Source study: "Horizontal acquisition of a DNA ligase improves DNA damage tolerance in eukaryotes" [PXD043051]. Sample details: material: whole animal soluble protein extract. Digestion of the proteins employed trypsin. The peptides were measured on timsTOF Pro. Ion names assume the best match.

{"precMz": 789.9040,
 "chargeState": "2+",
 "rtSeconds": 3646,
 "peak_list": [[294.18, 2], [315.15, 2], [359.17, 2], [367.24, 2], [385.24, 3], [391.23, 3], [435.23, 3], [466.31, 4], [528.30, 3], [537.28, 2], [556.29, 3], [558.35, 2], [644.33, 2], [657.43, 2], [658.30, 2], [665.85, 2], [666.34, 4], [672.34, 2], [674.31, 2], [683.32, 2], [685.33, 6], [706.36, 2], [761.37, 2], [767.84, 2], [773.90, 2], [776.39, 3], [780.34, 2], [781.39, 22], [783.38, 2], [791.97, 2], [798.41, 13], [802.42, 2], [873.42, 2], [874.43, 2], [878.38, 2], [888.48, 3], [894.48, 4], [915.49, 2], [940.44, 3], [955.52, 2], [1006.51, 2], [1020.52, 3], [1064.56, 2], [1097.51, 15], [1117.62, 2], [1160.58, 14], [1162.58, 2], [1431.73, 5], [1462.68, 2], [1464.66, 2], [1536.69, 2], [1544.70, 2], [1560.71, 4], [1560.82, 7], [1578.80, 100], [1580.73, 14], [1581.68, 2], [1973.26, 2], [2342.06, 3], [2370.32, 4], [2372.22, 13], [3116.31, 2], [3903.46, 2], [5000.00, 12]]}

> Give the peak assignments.
294.18 y2 | 359.17 internal-PFN | 528.30 a5 | 537.28 y4 | 556.29 b5 | 665.85 y11++ | 666.34 y5-H2O | 685.33 b6 | 781.39 y6 | 798.41 b7 | 894.48 y7 | 1160.58 y9 | 1431.73 y12 | 1578.80 parent

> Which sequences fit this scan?
FTGIHEIPFNEFK
How sure: secure
Runners-up: -

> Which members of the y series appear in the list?
y2, y4, y6, y7, y9, y11 and y12.

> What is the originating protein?
Polynucleotide adenylyltransferase (EDS130_LOCUS42222, A0A815SRR5, Adineta ricciae), residues 176 to 188 (not unique: other genes encoding it, 1).

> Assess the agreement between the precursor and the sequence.
The computed m/z is 789.9012; the error is therefore +3.6 ppm.